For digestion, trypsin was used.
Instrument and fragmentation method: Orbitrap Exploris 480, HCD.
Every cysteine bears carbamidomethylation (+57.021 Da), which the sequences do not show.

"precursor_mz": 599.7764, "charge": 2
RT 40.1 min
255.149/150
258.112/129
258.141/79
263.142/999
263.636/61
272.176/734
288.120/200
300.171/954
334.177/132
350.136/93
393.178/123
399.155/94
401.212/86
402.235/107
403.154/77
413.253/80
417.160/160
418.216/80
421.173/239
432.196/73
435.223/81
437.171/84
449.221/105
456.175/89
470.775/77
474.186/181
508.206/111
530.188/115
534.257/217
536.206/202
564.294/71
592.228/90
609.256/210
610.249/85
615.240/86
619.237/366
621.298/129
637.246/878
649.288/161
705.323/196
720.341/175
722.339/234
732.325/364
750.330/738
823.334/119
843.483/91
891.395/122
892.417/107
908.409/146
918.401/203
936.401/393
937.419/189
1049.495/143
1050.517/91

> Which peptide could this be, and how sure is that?
TDAEGYIWLM
Confidence in the match: 99%

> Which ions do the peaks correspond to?
y2: 263.14
internal IW-CO: 272.18
b3: 288.12
internal IW: 300.17
internal GYI: 334.18
internal EGY: 350.14
b4-H2O: 399.16
internal IWL: 413.25
b4: 417.16
internal AEGY: 421.17
y3: 449.22
b5-H2O: 456.18
b5: 474.19
b6-H2O: 619.24
b6: 637.25
a7: 722.34
b7-H2O: 732.33
b7: 750.33
a8: 908.41
b8-H2O: 918.40
b8: 936.40
b9: 1049.50

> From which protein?
Acetyl-coenzyme A synthetase (acsA, Q1D984), residues 517 to 526.

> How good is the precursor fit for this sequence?
The calculated value is m/z 599.7761, and the resulting error is +0.5 ppm.